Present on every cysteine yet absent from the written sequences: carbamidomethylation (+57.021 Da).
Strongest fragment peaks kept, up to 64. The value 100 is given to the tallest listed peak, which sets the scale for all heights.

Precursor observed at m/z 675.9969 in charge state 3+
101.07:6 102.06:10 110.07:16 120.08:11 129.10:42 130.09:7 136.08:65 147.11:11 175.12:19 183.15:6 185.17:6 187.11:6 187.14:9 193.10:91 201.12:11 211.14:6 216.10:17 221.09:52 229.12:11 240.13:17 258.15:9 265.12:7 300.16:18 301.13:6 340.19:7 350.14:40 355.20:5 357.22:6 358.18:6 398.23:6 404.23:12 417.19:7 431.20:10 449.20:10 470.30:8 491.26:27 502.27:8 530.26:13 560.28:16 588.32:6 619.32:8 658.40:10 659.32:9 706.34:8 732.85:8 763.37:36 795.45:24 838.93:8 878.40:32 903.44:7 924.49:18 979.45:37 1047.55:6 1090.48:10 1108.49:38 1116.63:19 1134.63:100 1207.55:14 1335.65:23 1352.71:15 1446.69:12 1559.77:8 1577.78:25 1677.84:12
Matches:
#1 GYEVIEKVETN[+0.9840]GSQSGATR | very high
Modified residues: deamidation on N11 | Formula: C84H136N24O34 | Error: +1.9 ppm | Matched intensity: 63% | Bond coverage: 15 of 18 | Measured neutral mass: 2024.969 Da | Order not fixed by the main ion series: G1-Y2, G16-T18
Fragment annotation:
  193.10 a2
  136.08 immonium Y
  221.09 b2
  350.14 b3
  1108.49 y11
  979.45 y10
  763.37 y8
  878.40 y9
  491.26 y5
  1577.78 y15
  1335.65 y13
  175.12 y1
  240.13 internal EK-H2O
  216.10 internal SQ
  1207.55 y12
  1446.69 y14-H2O
  404.23 y4
  229.12 internal EV
  201.12 internal EV-CO
  102.06 immonium E
  1090.48 y11-H2O
  431.20 b4-H2O
  449.20 b4
  258.15 internal EK
  659.32 y13-H2O(2+)
  732.85 y14(2+)
  619.32 y6
  838.93 y16(2+)
  706.34 y7
  470.30 internal VIEK
  1559.77 y15-H2O
  903.44 y17(2+)
  357.22 internal EKV
  101.07 immonium Q
  1047.55 b9

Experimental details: Sample: Trypanosoma brucei. The sample: material: cells; time: bloodstream form. Cleavage enzyme: trypsin. MS used: Q Exactive. The software merged each recognised isotope cluster into one peak at charge 1.